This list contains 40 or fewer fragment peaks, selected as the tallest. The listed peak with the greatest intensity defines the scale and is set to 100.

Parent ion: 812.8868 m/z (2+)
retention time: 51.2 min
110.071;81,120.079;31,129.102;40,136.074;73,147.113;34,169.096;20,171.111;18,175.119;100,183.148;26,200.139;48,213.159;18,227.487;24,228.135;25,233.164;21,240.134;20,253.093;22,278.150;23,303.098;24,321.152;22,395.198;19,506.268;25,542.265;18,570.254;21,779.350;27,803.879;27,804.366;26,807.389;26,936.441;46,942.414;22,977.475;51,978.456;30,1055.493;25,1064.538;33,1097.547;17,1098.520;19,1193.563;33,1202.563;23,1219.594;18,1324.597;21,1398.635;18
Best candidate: GLDHFLYGLSDEMK
Confidence: secure
PTMs: none | Elemental formula: C73H109N17O23S | Calculated mass: 1623.7603 Da | Error: -0.8 ppm | Intensity explained: 40% | Backbone bonds with an ion: 7 of 13 | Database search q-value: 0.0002 | Source protein: Pitrilysin metalloproteinase 1 (PITRM1, F1MFA3) | Location: 965-978 | Species: Bos taurus | Residues the ladder does not order: G1-L2, D3-H4, G8-E12
Fragment assignments: 147.113 is y(1) +K, 278.150 is y(2) +M, 779.350 is y(7), 942.414 is y(8) +Y, 1055.493 is y(9) +L, 1202.563 is y(10) +F, 171.111 is b(2) +GL, 570.254 is b(5) +DHF, 129.102 is y(1)-H2O, 542.265 is a(5), 803.879 is precursor-H2O 2+, 804.366 is precursor-NH3 2+, 110.071 is immonium H, 120.079 is immonium F, 136.074 is immonium Y

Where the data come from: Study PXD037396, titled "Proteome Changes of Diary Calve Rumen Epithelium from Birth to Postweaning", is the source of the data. Organism: Bos taurus. Protease for the digest: trypsin. Instrument and fragmentation method: Q Exactive HF, HCD.